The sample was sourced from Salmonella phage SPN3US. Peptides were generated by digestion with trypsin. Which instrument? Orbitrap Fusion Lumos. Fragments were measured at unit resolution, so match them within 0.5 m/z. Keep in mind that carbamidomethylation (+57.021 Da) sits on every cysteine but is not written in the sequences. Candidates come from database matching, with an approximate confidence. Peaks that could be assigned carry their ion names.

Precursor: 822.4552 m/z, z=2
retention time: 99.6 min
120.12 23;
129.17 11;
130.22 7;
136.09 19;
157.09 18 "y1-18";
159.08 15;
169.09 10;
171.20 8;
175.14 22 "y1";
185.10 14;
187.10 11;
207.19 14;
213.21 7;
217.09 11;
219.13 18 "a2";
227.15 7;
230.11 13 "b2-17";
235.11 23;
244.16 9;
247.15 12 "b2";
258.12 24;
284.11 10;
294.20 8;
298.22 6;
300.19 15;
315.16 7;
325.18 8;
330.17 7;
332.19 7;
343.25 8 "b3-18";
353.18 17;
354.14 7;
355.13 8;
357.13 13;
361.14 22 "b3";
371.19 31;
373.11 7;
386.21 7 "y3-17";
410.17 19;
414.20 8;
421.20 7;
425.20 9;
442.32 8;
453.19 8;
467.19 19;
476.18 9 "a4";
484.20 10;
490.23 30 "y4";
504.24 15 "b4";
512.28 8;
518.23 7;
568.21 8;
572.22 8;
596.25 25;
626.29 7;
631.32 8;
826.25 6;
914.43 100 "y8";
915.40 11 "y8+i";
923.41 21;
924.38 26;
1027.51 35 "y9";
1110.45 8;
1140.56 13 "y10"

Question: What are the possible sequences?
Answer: FVNE(me)LLPVIDSLDR (high)

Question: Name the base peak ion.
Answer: That's y8 at m/z 914.43, in other words the last 8 residues (PVIDSLDR), charge 1+.

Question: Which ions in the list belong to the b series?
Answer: b2, b3 and b4.

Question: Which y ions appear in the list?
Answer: y1, y4, y8, y9 and y10.

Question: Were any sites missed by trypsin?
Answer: No, none.